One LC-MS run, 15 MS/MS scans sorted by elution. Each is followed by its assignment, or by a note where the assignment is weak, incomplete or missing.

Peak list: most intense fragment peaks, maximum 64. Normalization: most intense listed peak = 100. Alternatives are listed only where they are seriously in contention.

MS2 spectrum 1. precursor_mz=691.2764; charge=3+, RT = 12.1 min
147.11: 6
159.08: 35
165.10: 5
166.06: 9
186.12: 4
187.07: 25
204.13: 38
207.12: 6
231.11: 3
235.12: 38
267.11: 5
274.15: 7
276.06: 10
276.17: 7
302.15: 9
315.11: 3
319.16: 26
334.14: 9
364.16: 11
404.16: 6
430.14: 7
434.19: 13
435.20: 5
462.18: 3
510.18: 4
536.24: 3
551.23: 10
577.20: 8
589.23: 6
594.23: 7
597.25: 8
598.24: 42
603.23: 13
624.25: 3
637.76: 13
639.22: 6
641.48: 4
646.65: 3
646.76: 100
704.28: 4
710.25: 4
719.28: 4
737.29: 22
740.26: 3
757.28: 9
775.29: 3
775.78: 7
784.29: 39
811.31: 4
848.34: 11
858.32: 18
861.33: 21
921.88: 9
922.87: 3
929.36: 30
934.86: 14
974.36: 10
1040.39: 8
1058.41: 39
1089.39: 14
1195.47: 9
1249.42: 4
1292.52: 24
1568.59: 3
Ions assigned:
  147.11 y1 +K
  204.13 y2 +G
  319.16 y3 +D
  434.19 y4 +D
  597.25 y5 +Y
  757.28 y6 +C[Carbamidomethyl]
  858.32 y7 +T
  929.36 y8 +A
  1058.41 y9 +E
  1195.47 y10 +H
  598.24 y10++
  1292.52 y11 +P
  646.76 y11++
  704.28 y12++ +D
  784.29 y13++ +C[Carbamidomethyl]
  187.07 b2 +GE
  334.14 b3 +F
  186.12 y2-H2O
  740.26 y6-NH3
  1040.39 y9-H2O
  589.23 y10-H2O++
  637.76 y11-H2O++
  775.29 y13-H2O++
  775.78 y13-NH3++
  861.33 y14-NH3++
  811.31 b13-NH3++
  159.08 a2
  207.12 internal PH-CO
  235.12 internal PH
  267.11 internal HE
  276.06 internal C[Carbamidomethyl]D
  364.16 internal PHE
  435.20 internal PHEA
  510.18 internal C[Carbamidomethyl]DPH
  536.24 internal PHEAT
  594.23 internal FK[Carbamyl]C[Carbamidomethyl]D
Top candidate: GEFK[Carbamyl]C[Carbamidomethyl]DPHEATC[Carbamidomethyl]YDDGK
Probability: 0.90
Lower-ranked matches: none in contention
Monoisotopic mass: 2070.8048 Da | Precursor mass error: +1.3 ppm | Intensity explained: 75% | Bond coverage: 15 of 16 | Order not fixed by the main ion series: G1-E2

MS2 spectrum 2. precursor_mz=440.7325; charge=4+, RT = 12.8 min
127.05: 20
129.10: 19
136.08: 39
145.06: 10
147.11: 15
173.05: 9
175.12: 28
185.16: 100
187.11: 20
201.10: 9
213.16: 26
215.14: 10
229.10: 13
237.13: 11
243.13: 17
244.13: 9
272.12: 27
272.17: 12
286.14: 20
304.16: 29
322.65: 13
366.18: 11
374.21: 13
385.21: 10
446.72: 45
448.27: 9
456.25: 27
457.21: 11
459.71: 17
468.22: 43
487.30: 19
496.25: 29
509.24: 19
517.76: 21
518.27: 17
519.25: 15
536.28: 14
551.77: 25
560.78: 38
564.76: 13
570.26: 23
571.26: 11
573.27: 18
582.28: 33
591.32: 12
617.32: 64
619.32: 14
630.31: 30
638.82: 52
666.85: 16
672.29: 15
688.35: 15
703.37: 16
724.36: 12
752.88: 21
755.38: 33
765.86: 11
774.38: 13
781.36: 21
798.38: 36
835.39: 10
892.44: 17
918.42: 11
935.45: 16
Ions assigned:
  175.12 y1 +R
  304.16 y2 +E
  570.26 y4 +HE
  798.38 y6 +GK[Carbamyl]
  935.45 y7 +H
  468.22 y7++
  517.76 y8++ +V
  582.28 y9++ +E
  638.82 y10++ +I
  688.35 y11++ +V
  774.38 y13++ +GD
  213.16 b2 +VL
  385.21 b4 +GD
  781.36 y6-NH3
  918.42 y7-NH3
  459.71 y7-NH3++
  509.24 y8-NH3++
  573.27 y9-H2O++
  630.31 y10-NH3++
  765.86 y13-NH3++
  185.16 a2
  145.06 internal GD-CO
  173.05 internal GD
  215.14 internal IE-CO
  237.13 internal VH
  243.13 internal IE
  272.12 internal GDV
  286.14 internal LGD
  366.18 internal EVH
Top candidate: VLGDVIEVHGK[Carbamyl]HEER
Probability: 0.80
Lower-ranked matches: none in contention

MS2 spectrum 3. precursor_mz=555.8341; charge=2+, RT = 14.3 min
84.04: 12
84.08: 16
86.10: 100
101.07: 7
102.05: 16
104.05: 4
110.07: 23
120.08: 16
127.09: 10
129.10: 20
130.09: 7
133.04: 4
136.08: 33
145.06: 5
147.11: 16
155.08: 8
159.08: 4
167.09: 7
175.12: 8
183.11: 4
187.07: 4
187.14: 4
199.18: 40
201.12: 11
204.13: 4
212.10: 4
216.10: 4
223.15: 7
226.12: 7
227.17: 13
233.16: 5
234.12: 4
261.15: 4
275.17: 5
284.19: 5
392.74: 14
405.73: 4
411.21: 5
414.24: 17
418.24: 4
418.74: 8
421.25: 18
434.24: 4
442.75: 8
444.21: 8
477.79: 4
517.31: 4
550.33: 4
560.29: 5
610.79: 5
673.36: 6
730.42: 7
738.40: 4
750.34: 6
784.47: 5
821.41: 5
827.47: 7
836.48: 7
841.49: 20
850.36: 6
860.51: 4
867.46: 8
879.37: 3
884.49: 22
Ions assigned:
  147.11 y1 +K
  204.13 y2 +G
  275.17 y3 +A
  730.42 y7
  827.47 y8 +P
  414.24 y8++
  884.49 y9 +G
  442.75 y9++
  227.17 b2 +IL
  284.19 b3 +G
  129.10 y1-H2O
  130.09 y1-NH3
  405.73 y8-NH3++
  867.46 y9-NH3
  434.24 y9-NH3++
  199.18 a2
  127.09 internal GP-CO
  155.08 internal GP
  212.10 internal GPG
  84.08 immonium K-NH3
  86.10 immonium L/I
Top candidate: ILGPGLNK[Carbamyl]AGK
Probability: 0.50
Lower-ranked matches: none in contention

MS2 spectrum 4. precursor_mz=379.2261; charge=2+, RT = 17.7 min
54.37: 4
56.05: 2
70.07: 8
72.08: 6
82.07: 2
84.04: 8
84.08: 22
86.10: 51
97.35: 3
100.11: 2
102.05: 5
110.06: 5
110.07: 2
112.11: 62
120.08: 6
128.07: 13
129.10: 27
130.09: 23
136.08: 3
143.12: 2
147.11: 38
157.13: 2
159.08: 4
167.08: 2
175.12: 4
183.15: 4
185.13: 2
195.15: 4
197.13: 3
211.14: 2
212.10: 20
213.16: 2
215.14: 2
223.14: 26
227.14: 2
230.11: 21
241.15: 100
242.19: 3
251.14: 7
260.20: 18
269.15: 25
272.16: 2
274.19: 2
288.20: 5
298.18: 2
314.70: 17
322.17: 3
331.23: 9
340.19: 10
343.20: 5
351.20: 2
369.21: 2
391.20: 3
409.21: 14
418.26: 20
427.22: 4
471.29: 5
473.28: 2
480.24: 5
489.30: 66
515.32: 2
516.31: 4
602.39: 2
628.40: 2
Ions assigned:
  147.11 y1 +K
  260.20 y2 +L
  331.23 y3 +A
  418.26 y4 +S
  489.30 y5 +A
  602.39 y6 +L
  269.15 b2 +[Delta:H(2)C(2)]-EL
  340.19 b3 +A
  427.22 b4 +S
  129.10 y1-H2O
  130.09 y1-NH3
  242.19 y2-H2O
  471.29 y5-H2O
  251.14 b2-H2O
  322.17 b3-H2O
  409.21 b4-H2O
  480.24 b5-H2O
  128.07 a1
  241.15 a2
  157.13 internal LA-CO
  159.08 internal AS
  185.13 internal LA
  212.10 internal ASA-H2O
  230.11 internal ASA
  272.16 internal LAS
  343.20 internal LASA
  84.04 immonium E-H2O
  84.08 immonium K-NH3
  86.10 immonium L/I
  102.05 immonium E
Top candidate: [Delta:H(2)C(2)]-ELASALK
Probability: 0.85
Lower-ranked matches: none in contention
Monoisotopic mass: 756.4382 Da | Precursor mass error: -0.7 ppm | Intensity explained: 73% | Bond coverage: 6 of 6 | Order not fixed by the main ion series: none

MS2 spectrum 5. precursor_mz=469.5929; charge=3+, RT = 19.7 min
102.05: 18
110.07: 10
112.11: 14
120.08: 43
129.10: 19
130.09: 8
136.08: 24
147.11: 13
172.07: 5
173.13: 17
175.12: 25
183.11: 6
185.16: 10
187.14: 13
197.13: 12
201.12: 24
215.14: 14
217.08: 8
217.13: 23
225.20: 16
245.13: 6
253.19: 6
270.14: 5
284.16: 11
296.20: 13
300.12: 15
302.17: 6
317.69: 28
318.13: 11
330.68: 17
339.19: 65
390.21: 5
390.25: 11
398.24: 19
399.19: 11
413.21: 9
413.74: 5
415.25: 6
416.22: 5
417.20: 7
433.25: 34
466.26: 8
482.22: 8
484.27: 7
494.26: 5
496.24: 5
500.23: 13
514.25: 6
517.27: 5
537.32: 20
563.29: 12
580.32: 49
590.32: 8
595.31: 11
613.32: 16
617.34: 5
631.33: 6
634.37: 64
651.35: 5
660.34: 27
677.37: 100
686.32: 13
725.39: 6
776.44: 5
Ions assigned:
  175.12 y1 +R
  433.25 y3 +SK[Carbamyl]
  580.32 y4 +F
  677.37 y5 +P
  339.19 y5++
  776.44 y6 +V
  215.14 b2 +IT
  415.25 b4 +VT
  631.33 b6 +SE
  416.22 y3-NH3
  563.29 y4-NH3
  660.34 y5-NH3
  330.68 y5-NH3++
  197.13 b2-H2O
  296.20 b3-H2O
  484.27 b5-H2O
  613.32 b6-H2O
  187.14 a2
  173.13 internal TV-CO
  183.11 internal TV-H2O
  201.12 internal TV
  217.08 internal SE
  217.13 internal PF-CO
  245.13 internal PF
  284.16 internal TVT-H2O
  300.12 internal TSE-H2O
  302.17 internal TVT
  318.13 internal TSE
  417.20 internal VTSE
  102.05 immonium E
  120.08 immonium F
Top candidate: ITVTSEVPFSK[Carbamyl]R
Probability: 0.90
Lower-ranked matches: none in contention
Monoisotopic mass: 1405.7565 Da | Precursor mass error: +0.2 ppm | Intensity explained: 61% | Bond coverage: 7 of 11 | Order not fixed by the main ion series: I1-T2, V3-T4, S5-E6, S10-K11

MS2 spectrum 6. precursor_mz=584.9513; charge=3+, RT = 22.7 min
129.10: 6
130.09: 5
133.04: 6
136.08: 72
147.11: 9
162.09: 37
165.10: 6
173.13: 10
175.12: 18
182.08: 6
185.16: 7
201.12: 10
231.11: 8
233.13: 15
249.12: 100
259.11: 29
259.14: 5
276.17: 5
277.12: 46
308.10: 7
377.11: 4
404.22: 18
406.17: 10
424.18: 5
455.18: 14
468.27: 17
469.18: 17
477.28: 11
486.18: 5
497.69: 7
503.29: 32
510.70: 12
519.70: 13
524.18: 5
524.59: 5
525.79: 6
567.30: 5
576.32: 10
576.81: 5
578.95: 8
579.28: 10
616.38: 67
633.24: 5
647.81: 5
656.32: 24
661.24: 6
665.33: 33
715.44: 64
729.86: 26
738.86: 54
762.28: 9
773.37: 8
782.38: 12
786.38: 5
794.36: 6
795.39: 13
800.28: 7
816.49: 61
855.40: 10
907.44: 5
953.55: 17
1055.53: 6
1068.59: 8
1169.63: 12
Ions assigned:
  175.12 y1 +R
  276.17 y2 +T
  404.22 y3 +Q
  503.29 y4 +V
  616.38 y5 +L
  715.44 y6 +V
  816.49 y7 +T
  953.55 y8 +H
  477.28 y8++
  1068.59 y9 +D
  1169.63 y10 +T
  665.33 y11++ +C[Carbamidomethyl]
  738.86 y12++ +F
  782.38 y13++ +S
  277.12 b2 +[Delta:H(2)C(2)]-YS
  424.18 b3 +F
  800.28 b6 +C[Carbamidomethyl]TD
  469.18 b7++ +H
  519.70 b8++ +T
  259.14 y2-NH3
  468.27 y8-H2O++
  525.79 y9-H2O++
  576.81 y10-NH3++
  656.32 y11-H2O++
  729.86 y12-H2O++
  259.11 b2-H2O
  406.17 b3-H2O
  510.70 b8-H2O++
  162.09 a1
  249.12 a2
  578.95 precursor-H2O+++
  173.13 internal TV-CO
  201.12 internal TV
  308.10 internal FC[Carbamidomethyl]
  377.11 internal C[Carbamidomethyl]TD
  524.18 internal FC[Carbamidomethyl]TD
  133.04 immonium C(cam)
  136.08 immonium Y
  579.28 precursor-H2O+++ 13C
Top candidate: [Delta:H(2)C(2)]-YSFC[Carbamidomethyl]TDHTVLVQTR
Probability: 0.65
Lower-ranked matches: none in contention

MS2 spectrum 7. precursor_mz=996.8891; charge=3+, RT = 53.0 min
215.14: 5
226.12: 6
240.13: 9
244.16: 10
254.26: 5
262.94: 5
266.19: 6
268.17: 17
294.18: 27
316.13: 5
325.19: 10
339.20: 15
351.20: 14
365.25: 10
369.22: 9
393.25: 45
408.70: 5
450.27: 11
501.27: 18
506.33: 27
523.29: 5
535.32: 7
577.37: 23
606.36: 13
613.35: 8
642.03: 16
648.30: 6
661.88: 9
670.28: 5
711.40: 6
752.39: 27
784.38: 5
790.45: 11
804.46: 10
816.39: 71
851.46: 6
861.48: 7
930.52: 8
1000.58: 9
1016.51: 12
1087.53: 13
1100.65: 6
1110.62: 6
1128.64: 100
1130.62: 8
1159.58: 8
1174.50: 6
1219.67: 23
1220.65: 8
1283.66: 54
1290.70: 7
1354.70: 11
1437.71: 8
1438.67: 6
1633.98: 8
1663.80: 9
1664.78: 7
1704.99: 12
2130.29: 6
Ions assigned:
  501.27 y4
  648.30 y5 +M[Oxidation]
  816.39 y7 +PA
  408.70 y7++
  1016.51 y9 +TV
  1087.53 y10 +A
  1283.66 y12 +PV
  1354.70 y13 +A
  930.52 y18++
  240.13 b3 +APA
  339.20 b4 +V
  535.32 b6 +PV
  606.36 b7 +A
  804.46 b9 +PT
  1000.58 b11 +PV
  1128.64 b12 +Q
  1633.98 b17
  1704.99 b18 +A
  752.39 y7-CH4SO
  851.46 y8-CH4SO
  1290.70 y13-CH4SO
  1110.62 b12-H2O
  226.12 internal QP
  268.17 internal PAV
  294.18 internal PPV
  316.13 internal PAM[Oxidation]
  325.19 internal PVQ
  369.22 internal VAPT
  393.25 internal PPVV
  506.33 internal PPVVI
  523.29 internal PTPVQ
  577.37 internal PPVVIA
  670.28 internal PAM[Oxidation]PQE
Top candidate: APAVPVAPTPVQPPVVIAPVATVPAM[Oxidation]PQEK at M+1
Probability: 0.90
Lower-ranked matches: none in contention
Monoisotopic mass: 2986.6566 Da | Intensity explained: 73% | Bond coverage: 14 of 29 | Order not fixed by the main ion series: A1-A3, P5-V6, P8-T9, P10-V11, P13-I17, P19-V20, T22-V23, P24-A25, P27-K30

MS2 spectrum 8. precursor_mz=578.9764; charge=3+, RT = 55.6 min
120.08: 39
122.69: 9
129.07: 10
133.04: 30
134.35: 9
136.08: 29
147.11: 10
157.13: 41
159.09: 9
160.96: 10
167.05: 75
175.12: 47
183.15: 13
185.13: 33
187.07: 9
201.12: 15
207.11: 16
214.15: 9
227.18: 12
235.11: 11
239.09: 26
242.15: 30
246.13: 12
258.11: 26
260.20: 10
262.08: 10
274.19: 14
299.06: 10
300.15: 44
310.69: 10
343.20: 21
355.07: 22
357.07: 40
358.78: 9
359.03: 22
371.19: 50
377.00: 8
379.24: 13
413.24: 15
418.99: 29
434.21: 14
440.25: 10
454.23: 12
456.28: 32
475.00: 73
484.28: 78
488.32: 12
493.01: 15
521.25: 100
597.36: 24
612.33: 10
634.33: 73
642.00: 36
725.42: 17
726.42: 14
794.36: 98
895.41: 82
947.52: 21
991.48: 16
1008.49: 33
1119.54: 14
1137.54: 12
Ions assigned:
  175.12 y1 +R
  274.19 y2 +V
  434.21 y3 +C[Carbamidomethyl]
  521.25 y4 +S
  634.33 y5 +I
  794.36 y6 +C[Carbamidomethyl]
  895.41 y7 +T
  1008.49 y8 +L
  185.13 b2 +IA
  300.15 b3 +D
  371.19 b4 +A
  484.28 b5 +L
  597.36 b6 +L
  725.42 b7 +Q
  157.13 a2
  343.20 a4
  456.28 a5
  187.07 internal AD
  201.12 internal IS
  214.15 internal LQ-CO
  227.18 internal LL
  242.15 internal LQ
  258.11 internal ADA
  262.08 internal TC[Carbamidomethyl]
  413.24 internal DALL
  133.04 immonium C(cam)
Top candidate: IADALLQLTC[Carbamidomethyl]ISC[Carbamidomethyl]VR at M+2
Probability: 0.99
Lower-ranked matches: none in contention
Monoisotopic mass: 1731.9012 Da | Intensity explained: 58% | Bond coverage: 13 of 14 | Order not fixed by the main ion series: I1-A2

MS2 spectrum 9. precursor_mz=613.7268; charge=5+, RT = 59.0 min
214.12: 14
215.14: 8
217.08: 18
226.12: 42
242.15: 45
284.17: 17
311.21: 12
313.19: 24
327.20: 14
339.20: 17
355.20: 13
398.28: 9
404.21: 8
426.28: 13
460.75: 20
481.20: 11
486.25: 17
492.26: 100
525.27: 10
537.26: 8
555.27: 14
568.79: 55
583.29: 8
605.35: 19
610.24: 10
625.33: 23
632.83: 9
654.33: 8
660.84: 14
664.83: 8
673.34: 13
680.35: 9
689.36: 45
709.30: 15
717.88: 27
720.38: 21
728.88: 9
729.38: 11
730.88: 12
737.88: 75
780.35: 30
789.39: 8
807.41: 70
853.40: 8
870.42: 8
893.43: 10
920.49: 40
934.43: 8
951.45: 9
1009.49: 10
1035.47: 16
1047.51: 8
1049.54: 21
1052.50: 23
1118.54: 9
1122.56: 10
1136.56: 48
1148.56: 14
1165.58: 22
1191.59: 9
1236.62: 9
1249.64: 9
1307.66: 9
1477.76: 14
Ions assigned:
  284.17 y2 +HK
  605.35 y5 +LHA
  720.38 y6 +D
  807.41 y7 +S
  404.21 y7++
  920.49 y8 +L
  460.75 y8++
  1049.54 y9 +E
  525.27 y9++
  1136.56 y10 +S
  568.79 y10++
  1249.64 y11 +L
  625.33 y11++
  660.84 y12++ +A
  689.36 y13++ +G
  737.88 y14++ +P
  242.15 b3 +VAA
  313.19 b4 +A
  1477.76 b14
  789.39 y7-H2O
  1118.54 y10-H2O
  680.35 y13-H2O++
  728.88 y14-H2O++
  730.88 b14-NH3++
  214.12 internal AAA
  215.14 internal LT
  217.08 internal SE
  226.12 internal PGA
  327.20 internal AAAL
  339.20 internal LPGA
  481.20 internal HLDD
  555.27 internal PGALSE
  729.38 y14-H2O++ 13C
Top candidate: VAAALTK[Carbamyl]AVEHLDDLPGALSELSDLHAHK
Probability: 0.90
Lower-ranked matches: none in contention
Monoisotopic mass: 3063.5989 Da | Precursor mass error: -0.4 ppm | Intensity explained: 62% | Bond coverage: 14 of 28 | Order not fixed by the main ion series: V1-A3, L5-D14, L25-A27, H28-K29

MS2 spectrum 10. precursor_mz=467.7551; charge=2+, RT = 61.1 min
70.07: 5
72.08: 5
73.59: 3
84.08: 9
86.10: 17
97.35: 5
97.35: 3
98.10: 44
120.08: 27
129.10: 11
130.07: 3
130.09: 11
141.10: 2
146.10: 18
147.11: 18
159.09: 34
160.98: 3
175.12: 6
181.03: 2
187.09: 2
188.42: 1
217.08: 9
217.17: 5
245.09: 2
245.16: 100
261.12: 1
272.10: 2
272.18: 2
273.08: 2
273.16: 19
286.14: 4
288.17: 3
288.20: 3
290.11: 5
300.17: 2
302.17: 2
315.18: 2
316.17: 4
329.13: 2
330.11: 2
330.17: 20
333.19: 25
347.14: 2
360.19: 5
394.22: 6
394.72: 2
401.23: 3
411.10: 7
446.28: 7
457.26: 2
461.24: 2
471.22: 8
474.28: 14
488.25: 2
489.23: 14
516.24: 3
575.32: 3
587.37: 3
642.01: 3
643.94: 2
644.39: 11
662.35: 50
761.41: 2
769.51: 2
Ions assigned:
  147.11 y1 +K
  333.19 y2 +W
  446.28 y3 +L
  575.32 y4 +E
  662.35 y5 +S
  761.41 y6 +V
  273.16 b2 +[Delta:H(2)C(2)]-FV
  360.19 b3 +S
  489.23 b4 +E
  129.10 y1-H2O
  130.09 y1-NH3
  315.18 y2-H2O
  316.17 y2-NH3
  471.22 b4-H2O
  146.10 a1
  245.16 a2
  461.24 a4
  217.08 internal SE
  272.18 internal LW-CO
  300.17 internal LW
  330.17 internal SEL
  516.24 internal SELW
  72.08 immonium V
  84.08 immonium K-NH3
  86.10 immonium L/I
  120.08 immonium F
  159.09 immonium W
Top candidate: [Delta:H(2)C(2)]-FVSELWK
Probability: 0.90
Lower-ranked matches: none in contention
Monoisotopic mass: 933.4960 Da | Precursor mass error: -0.4 ppm | Intensity explained: 72% | Bond coverage: 6 of 6 | Order not fixed by the main ion series: none

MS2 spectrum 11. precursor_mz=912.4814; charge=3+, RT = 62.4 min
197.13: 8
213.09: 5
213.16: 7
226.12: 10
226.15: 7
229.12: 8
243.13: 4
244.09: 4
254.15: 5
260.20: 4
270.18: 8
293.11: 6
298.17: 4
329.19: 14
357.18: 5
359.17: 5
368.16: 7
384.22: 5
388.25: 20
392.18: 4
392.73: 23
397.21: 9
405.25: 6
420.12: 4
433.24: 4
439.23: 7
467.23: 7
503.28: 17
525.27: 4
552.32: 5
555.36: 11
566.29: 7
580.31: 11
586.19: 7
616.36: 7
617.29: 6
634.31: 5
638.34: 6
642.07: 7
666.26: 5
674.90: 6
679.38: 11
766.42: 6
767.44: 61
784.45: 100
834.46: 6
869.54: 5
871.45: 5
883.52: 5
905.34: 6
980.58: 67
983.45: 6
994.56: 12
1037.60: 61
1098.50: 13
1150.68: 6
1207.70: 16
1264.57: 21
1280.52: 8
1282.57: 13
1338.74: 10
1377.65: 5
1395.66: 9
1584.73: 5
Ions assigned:
  260.20 y2 +LK
  388.25 y4 +GA
  503.28 y5 +N[Deamidated]
  616.36 y6 +I
  784.45 y8 +PA
  392.73 y8++
  883.52 y9 +V
  980.58 y10 +P
  1037.60 y11 +G
  1150.68 y12 +I
  1207.70 y13 +G
  1338.74 y14 +M
  213.16 b2 +IV
  270.18 b3 +G
  433.24 b4 +Y
  580.31 b5 +F
  679.38 b6 +V
  983.45 b9 +SGC[Carbamidomethyl]
  1098.50 b10 +D
  1282.57 b12 +PS
  1395.66 b13 +I
  384.22 y8-NH3++
  1264.57 b12-H2O
  1377.65 b13-H2O
  405.25 a4
  552.32 a5
  197.13 internal PV
  213.09 internal DP
  229.12 internal IN[Deamidated]
  244.09 internal N[Deamidated]GA
  254.15 internal GPV
  298.17 internal PSI
  357.18 internal AIN[Deamidated]G
  359.17 internal MGIG
  368.16 internal GYF
  397.21 internal PAIN[Deamidated]
  420.12 internal SGC[Carbamidomethyl]D
  467.23 internal VGYF
  525.27 internal PAIN[Deamidated]GA
Top candidate: IVGYFVSGC[Carbamidomethyl]DPSIMGIGPVPAIN[Deamidated]GALK at M+2
Probability: 0.90
Lower-ranked matches: none in contention
Monoisotopic mass: 2732.3917 Da | Intensity explained: 70% | Bond coverage: 19 of 26 | Order not fixed by the main ion series: I1-V2, S7-C9, P11-S12, P20-A21, G24-A25, L26-K27

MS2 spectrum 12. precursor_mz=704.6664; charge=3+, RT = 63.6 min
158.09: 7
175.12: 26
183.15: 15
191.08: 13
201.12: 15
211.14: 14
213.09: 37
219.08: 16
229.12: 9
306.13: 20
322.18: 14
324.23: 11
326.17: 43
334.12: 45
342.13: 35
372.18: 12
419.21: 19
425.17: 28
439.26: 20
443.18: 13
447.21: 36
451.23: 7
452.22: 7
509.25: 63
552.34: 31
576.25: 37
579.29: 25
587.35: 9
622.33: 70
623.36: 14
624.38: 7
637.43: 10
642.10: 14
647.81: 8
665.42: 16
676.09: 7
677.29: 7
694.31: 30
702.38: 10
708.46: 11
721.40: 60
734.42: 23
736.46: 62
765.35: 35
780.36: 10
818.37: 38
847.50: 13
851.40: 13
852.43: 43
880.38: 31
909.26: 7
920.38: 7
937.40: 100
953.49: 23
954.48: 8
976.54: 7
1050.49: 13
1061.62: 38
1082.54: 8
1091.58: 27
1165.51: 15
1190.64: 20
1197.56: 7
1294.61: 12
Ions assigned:
  175.12 y1 +R
  452.22 y3 +NY
  509.25 y4 +G
  622.33 y5 +I
  721.40 y6 +V
  852.43 y7 +M
  953.49 y8 +T
  1082.54 y9 +E
  1197.56 y10 +D
  1294.61 y11 +P
  647.81 y11++
  334.12 b2 +[Delta:H(2)C(2)]-C[Carbamidomethyl]F
  447.21 b3 +I
  576.25 b4 +E
  818.37 b6 +EI
  158.09 y1-NH3
  954.48 y16-H2O++
  306.13 a2
  419.21 a3
  326.17 internal IPD
  342.13 internal PDE
  372.18 internal IEE
  443.18 internal PDET
Top candidate: [Delta:H(2)C(2)]-C[Carbamidomethyl]FIEEIPDETMVIGNYR
Probability: 0.90
Lower-ranked matches: none in contention
Monoisotopic mass: 2110.9704 Da | Precursor mass error: +3.3 ppm | Intensity explained: 44% | Bond coverage: 13 of 16 | Order not fixed by the main ion series: C1-F2, E5-I6, N15-Y16

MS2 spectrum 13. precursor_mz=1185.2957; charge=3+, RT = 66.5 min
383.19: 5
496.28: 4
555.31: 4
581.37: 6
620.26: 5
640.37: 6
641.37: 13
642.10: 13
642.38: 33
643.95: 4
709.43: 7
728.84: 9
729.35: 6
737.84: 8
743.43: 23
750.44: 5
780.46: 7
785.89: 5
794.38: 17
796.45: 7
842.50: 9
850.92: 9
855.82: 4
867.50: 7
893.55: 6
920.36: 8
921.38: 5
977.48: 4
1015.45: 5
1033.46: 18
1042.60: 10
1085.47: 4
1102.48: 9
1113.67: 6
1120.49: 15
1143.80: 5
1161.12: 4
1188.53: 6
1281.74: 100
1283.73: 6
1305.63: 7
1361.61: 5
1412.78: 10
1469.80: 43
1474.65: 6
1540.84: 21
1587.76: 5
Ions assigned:
  642.38 y6
  743.43 y7 +T
  842.50 y8 +V
  1042.60 y10 +SL
  1281.74 y13 +PAA
  641.37 y13++
  1412.78 y14 +M
  1469.80 y15 +G
  1540.84 y16 +A
  620.26 b6
  920.36 b9 +DGQ
  1033.46 b10 +I
  1120.49 b11 +S
  1361.61 b14 +PGS
  1587.76 b16 +LL
  1015.45 b10-H2O
  1102.48 b11-H2O
  383.19 internal PADV
  496.28 internal PADVI
  581.37 internal PGSLLL
Top candidate: ASFANEDGQISPGSLLLAGAIAGMPAASLVTPADVIK at M+1
Probability: 0.90
Lower-ranked matches: none in contention
Monoisotopic mass: 3551.8545 Da | Intensity explained: 66% | Bond coverage: 14 of 36 | Order not fixed by the main ion series: A1-E6, D7-Q9, P12-S14, L17-I21, P25-A27, S28-L29, P32-K37

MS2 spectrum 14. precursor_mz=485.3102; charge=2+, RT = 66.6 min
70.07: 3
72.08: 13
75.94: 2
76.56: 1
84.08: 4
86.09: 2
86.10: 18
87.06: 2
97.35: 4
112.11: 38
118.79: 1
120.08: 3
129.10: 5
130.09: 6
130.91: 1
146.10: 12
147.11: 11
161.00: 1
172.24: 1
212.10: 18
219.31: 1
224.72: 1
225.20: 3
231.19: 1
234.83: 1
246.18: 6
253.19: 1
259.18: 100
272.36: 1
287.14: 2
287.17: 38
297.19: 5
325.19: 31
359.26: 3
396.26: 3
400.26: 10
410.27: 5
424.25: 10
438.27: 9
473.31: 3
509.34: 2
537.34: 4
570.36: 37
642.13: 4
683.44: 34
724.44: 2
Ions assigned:
  147.11 y1 +K
  246.18 y2 +V
  359.26 y3 +I
  473.31 y4 +N
  570.36 y5 +P
  683.44 y6 +I
  287.17 b2 +[Delta:H(2)C(2)]-FI
  400.26 b3 +I
  724.44 b6 +PNI
  129.10 y1-H2O
  130.09 y1-NH3
  146.10 a1
  259.18 a2
  212.10 internal PN
  325.19 internal IPN
  424.25 internal PNIV
  438.27 internal IIPN
  70.07 immonium P
  72.08 immonium V
  84.08 immonium K-NH3
  86.10 immonium L/I
  87.06 immonium N
  120.08 immonium F
Top candidate: [Delta:H(2)C(2)]-FIIPNIVK
Probability: 0.85
Lower-ranked matches: none in contention
Monoisotopic mass: 968.6059 Da | Precursor mass error: -0.0 ppm | Intensity explained: 82% | Bond coverage: 6 of 7 | Order not fixed by the main ion series: F1-I2

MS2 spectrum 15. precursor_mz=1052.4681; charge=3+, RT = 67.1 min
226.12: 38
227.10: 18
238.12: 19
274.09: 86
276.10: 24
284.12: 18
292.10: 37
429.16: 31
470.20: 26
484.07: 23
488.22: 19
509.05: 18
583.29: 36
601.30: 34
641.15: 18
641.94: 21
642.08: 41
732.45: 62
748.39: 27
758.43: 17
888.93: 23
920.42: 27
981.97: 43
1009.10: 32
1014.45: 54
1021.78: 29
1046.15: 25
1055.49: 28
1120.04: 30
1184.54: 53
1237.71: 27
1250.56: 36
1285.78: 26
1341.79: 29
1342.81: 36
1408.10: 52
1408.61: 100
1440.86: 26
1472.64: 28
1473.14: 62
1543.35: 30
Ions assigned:
  888.93 y16++
  981.97 y17++ +W
  1055.49 y18++ +F
  1120.04 y19++ +E
  1184.54 y20++ +E
  1408.61 y24++
  1473.14 y25++ +E
Top candidate: LPESDN[Deamidated]MEEFWANLIGSVDMVTDDDRR
Probability: 0.85
Lower-ranked matches: none in contention
Monoisotopic mass: 3154.3859 Da | Precursor mass error: -1.1 ppm | Intensity explained: 24% | Bond coverage: 7 of 26 | Order not fixed by the main ion series: L1-P2, S4-M7, A12-R27

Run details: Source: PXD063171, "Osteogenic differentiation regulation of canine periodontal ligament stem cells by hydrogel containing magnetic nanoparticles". Source organism: Canis lupus lupus. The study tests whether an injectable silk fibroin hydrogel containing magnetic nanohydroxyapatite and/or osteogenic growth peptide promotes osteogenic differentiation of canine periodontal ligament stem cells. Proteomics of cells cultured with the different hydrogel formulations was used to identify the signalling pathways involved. Conditions of this sample: material: periodontal ligament stem cells. The digesting enzyme was trypsin. Data acquired on Q Exactive.